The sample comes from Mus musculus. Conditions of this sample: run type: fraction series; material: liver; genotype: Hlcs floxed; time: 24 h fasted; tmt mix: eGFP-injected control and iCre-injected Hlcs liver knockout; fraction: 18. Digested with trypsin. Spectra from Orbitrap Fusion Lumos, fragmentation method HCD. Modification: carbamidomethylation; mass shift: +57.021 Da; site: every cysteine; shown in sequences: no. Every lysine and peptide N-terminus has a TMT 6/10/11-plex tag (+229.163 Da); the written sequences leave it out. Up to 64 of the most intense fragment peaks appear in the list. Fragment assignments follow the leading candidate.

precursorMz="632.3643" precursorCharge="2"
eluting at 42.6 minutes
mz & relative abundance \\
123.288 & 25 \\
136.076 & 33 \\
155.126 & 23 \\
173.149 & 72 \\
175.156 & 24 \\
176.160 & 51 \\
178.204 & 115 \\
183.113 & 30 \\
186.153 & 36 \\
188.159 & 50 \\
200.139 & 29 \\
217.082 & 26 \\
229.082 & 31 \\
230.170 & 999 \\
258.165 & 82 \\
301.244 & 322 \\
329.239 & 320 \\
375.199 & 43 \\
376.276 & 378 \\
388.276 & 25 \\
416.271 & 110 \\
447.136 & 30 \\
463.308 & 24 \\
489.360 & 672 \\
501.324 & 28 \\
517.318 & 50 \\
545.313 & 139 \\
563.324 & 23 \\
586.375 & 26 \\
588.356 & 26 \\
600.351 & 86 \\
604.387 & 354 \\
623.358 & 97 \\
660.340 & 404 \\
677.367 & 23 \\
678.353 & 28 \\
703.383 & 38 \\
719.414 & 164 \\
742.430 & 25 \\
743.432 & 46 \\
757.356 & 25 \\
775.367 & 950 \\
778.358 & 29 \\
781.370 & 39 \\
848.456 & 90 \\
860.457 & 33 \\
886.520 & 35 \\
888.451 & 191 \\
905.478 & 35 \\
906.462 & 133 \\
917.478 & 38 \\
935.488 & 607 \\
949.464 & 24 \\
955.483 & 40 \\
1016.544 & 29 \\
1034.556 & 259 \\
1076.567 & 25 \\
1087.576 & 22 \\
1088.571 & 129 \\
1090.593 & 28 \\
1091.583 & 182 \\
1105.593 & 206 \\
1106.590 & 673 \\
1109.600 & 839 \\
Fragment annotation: 376.276 -> y(1); 489.360 -> y(2); 604.387 -> y(3); 719.414 -> y(4); 848.456 -> y(5); 935.488 -> y(6); 329.239 -> b(1); 416.271 -> b(2); 545.313 -> b(3); 660.340 -> b(4); 775.367 -> b(5); 888.451 -> b(6); 586.375 -> y(3)-H2O; 917.478 -> y(6)-H2O; 757.356 -> b(5)-H2O; 301.244 -> a(1); 388.276 -> a(2); 517.318 -> a(3); 860.457 -> a(6); 623.358 -> precursor-H2O^2; 217.082 -> SE internal; 447.136 -> SEDD internal; 230.170 -> whole tag
Possible peptides:
1. VSEDDLK (prob. 99%)
Mods: only the fixed ones; Formula: C49[13C]8H96N10[15N]2O19; Mass error: +1.3 ppm; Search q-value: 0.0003; Neutral mass: 1262.714 Da; Residues whose order the peaks leave open: none